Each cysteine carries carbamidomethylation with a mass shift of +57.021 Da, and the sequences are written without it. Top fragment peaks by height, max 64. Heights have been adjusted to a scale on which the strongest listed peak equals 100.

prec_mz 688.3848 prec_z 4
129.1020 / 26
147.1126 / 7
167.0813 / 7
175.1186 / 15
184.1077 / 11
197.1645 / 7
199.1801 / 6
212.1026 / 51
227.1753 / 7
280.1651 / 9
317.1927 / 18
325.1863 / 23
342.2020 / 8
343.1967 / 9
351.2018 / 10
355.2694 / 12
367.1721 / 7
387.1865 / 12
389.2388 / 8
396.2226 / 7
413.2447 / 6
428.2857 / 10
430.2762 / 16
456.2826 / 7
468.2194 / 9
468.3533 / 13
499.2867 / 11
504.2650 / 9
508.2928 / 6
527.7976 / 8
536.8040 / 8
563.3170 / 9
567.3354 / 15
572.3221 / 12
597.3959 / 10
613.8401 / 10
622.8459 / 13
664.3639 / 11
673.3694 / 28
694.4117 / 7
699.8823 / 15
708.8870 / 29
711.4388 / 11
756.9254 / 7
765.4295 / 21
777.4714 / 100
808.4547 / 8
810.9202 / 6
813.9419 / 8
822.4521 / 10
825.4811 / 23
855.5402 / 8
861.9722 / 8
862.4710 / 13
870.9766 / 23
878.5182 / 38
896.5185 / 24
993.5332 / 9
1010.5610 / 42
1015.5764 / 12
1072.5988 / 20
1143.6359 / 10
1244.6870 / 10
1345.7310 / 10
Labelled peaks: 175.1186 -> y1 +R; 317.1927 -> y3 +AA; 430.2762 -> y4 +I; 567.3354 -> y5 +H; 777.4714 -> y7 +PL; 389.2388 -> y7 2+; 878.5182 -> y8 +T; 1015.5764 -> y9 +H; 508.2928 -> y9 2+; 1072.5988 -> y10 +G; 536.8040 -> y10 2+; 1143.6359 -> y11 +A; 572.3221 -> y11 2+; 1244.6870 -> y12 +T; 622.8459 -> y12 2+; 1345.7310 -> y13 +T; 673.3694 -> y13 2+; 708.8870 -> y14 2+ +A; 765.4295 -> y15 2+ +L; 822.4521 -> y16 2+ +N; 870.9766 -> y17 2+ +P; 355.2694 -> b3 +KLL; 468.3533 -> b4 +L; 597.3959 -> b5 +E; 711.4388 -> b6 +N; 825.4811 -> b7 +N; 413.2447 -> b7 2+; 896.5185 -> b8 +A; 1010.5610 -> b9 +N; 499.2867 -> y9-H2O 2+; 527.7976 -> y10-H2O 2+; 563.3170 -> y11-H2O 2+; 613.8401 -> y12-H2O 2+; 664.3639 -> y13-H2O 2+; 699.8823 -> y14-H2O 2+; 813.9419 -> y16-NH3 2+; 861.9722 -> y17-H2O 2+; 862.4710 -> y17-NH3 2+; 694.4117 -> b6-NH3; 808.4547 -> b7-NH3; 993.5332 -> b9-NH3; 184.1077 -> internal-NP-CO; 199.1801 -> internal-LL-CO; 212.1026 -> internal-NP; 227.1753 -> internal-LL; 325.1863 -> internal-PNL; 367.1721 -> internal-TAGH; 396.2226 -> internal-PNLA
Hits:
  KLLLENNANPNLATTAGHTPLHIAAR	99%
Chemical formula: C120H200N38O36
Precursor mass error: +4.1 ppm
Measured neutral mass: 2749.510 Da
Stretches of unproven order: K1-L3, P20-L21

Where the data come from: Sampled organism(s): Homo sapiens. Sample details: clinical group: histologically normal; time: fetal; material: liver; extract: basic reversed-phase peptide fractionation; method: basic reversed-phase fractionation, LTQ Orbitrap Elite; fraction: 20. Precursors were fragmented using HCD.